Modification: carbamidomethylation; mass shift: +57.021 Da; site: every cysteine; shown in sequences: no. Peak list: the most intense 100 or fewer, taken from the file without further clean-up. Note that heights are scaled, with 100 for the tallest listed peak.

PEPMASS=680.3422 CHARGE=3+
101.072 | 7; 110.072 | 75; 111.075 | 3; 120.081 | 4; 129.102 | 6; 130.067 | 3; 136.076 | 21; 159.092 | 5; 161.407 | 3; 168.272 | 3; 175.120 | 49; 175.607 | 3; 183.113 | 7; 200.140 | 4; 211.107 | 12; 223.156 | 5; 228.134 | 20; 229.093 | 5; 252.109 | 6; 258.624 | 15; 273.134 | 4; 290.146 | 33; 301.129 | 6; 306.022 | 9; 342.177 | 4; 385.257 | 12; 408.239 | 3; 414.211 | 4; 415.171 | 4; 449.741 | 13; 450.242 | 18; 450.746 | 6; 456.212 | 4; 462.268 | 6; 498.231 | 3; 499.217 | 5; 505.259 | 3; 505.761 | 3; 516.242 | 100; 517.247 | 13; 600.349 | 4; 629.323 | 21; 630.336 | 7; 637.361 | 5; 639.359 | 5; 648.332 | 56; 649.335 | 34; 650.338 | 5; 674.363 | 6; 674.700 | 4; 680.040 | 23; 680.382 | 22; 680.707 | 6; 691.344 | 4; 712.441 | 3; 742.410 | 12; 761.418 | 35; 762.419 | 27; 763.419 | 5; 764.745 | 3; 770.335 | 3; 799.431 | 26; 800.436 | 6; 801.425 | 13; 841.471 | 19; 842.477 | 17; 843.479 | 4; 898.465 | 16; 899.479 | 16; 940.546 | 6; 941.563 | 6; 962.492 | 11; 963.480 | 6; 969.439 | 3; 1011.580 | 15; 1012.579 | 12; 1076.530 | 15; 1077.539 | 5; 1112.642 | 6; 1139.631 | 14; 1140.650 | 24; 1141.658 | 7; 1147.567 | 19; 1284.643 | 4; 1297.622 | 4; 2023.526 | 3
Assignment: INNWLNHANYGLIPEDR
ID confidence: near certain
Formula: C91H135N27O27; Theoretical neutral mass: 2038.0021 Da; Explained intensity: 49%; Backbone bonds with an ion: 12 of 16; Neutral mass: 2038.005 Da
Labelled peaks: 110.072 H immonium, 111.075 H immonium M+1, 136.076 Y immonium, 159.092 W immonium, 175.120 y1, 200.140 a2, 211.107 b2-NH3, 228.134 b2, 229.093 NN internal, 252.109 NH internal, 258.624 y4^2, 273.134 NW-CO internal, 290.146 y2, 301.129 NW internal, 342.177 b3, 414.211 NWL internal, 415.171 NNW internal, 498.231 y4-H2O, 499.217 y4-NH3, 516.242 y4, 517.247 y4 M+1, 629.323 y5, 742.410 y6, 799.431 y7, 800.436 y7 M+1, 962.492 y8, 963.480 b8, 1076.530 y9, 1077.539 y9 M+1, 1147.567 y10, 1284.643 y11, 1297.622 b11
Looks chimeric with: ETRLVLEVAQHLGESTVR, 3+, precursor 679.71. Ions: 462.268 y4, 648.332 y6, 761.418 y7, 940.546 b8, 1011.580 b9

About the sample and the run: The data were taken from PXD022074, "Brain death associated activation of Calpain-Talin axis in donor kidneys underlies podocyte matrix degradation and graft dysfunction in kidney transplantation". Species of origin: Homo sapiens. The sample: run type: fraction series; material: kidney cortex biopsy, pooled; fraction: gel slice 13. Digestion was done with trypsin. The instrument used was Q Exactive HF.